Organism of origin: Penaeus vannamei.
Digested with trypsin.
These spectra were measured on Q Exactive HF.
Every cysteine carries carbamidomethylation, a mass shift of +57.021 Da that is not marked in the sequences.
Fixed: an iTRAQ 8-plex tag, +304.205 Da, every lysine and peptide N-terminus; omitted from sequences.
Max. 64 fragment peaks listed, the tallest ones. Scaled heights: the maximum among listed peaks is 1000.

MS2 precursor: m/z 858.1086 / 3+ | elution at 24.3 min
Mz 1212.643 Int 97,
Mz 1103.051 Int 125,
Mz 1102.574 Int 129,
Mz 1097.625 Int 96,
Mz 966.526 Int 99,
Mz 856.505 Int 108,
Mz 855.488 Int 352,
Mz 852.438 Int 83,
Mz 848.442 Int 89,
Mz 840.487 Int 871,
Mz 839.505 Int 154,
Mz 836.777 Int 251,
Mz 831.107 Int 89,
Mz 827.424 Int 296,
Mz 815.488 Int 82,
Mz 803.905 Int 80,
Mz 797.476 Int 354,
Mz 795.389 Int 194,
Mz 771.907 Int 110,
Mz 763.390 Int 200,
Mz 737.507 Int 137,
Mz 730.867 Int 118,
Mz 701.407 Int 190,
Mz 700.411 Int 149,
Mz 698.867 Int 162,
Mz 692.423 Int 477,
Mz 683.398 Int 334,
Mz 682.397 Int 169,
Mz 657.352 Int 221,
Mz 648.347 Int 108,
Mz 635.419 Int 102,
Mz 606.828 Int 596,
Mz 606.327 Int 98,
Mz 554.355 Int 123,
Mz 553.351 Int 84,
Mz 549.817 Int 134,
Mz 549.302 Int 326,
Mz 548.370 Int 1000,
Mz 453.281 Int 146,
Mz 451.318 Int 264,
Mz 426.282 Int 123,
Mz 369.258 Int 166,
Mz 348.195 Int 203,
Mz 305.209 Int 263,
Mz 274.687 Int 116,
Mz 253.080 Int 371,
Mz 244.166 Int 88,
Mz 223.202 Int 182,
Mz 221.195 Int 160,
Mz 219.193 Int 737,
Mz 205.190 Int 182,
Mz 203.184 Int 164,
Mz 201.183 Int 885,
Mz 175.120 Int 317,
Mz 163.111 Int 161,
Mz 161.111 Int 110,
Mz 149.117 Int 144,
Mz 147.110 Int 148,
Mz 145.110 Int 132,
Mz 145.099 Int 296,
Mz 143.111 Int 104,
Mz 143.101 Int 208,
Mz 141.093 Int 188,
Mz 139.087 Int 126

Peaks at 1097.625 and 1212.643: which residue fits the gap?
Delta = 115.018; match: aspartate (D) (residue mass 115.027).

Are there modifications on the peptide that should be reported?
Yes, record oxidation on M7.

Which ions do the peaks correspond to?
- 451.32: y1 +K
- 548.37: y2 +P
- 274.69: y2++
- 692.42: y4 +GS
- 855.49: y5 +Y
- 737.51: b1 +K
- 369.26: b1++
- 426.28: b2++ +N
- 1097.63: b4 +MD
- 1212.64: b5 +D
- 606.83: b5++
- 657.35: b6++ +T
- 730.87: b7++ +M[+15.9949]
- 795.39: b8++ +E
- 966.53: y6-NH3
- 648.35: b6-H2O++
- 836.78: precursor-CH4SO+++
- 852.44: precursor-NH3+++

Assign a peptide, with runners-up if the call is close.
KNMDDTM[+15.9949]EQYGSPK
Conf.: 0.99

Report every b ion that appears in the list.
b1, b2, b4, b5, b6, b7 and b8.

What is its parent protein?
Tetraspanin (C7M84_000335, A0A3R7QWN7), residues 120 to 133 (not unique: other genes encoding it, 1).

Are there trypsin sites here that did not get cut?
Missed cleavages: 1; C-terminal to K1.

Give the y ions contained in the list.
y1, y2, y4 and y5.